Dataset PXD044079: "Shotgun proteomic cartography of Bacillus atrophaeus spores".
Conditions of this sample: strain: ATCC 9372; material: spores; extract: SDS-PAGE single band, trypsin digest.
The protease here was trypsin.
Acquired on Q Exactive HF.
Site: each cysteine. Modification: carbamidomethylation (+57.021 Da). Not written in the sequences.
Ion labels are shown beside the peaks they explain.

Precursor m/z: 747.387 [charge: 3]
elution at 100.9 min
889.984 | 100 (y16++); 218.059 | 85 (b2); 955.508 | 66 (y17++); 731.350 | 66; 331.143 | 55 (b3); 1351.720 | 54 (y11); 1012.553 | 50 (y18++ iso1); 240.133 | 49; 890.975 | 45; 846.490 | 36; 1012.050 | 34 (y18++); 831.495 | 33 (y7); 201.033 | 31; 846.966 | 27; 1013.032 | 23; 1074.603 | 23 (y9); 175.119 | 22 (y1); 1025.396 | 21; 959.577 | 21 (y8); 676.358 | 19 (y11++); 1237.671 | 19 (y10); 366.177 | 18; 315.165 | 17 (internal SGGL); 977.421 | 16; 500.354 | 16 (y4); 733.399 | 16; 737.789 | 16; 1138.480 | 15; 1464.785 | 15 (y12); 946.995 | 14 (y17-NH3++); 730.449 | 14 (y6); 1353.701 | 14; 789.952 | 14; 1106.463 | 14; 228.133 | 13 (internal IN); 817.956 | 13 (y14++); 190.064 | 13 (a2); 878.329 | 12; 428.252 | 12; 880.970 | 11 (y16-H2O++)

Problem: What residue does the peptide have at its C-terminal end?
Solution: Arginine, symbol R.

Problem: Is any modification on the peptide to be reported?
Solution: No reportable modification.

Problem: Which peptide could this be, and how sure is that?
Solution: GCLMSGGLINYDKTTEVIIR
Match probability: 99%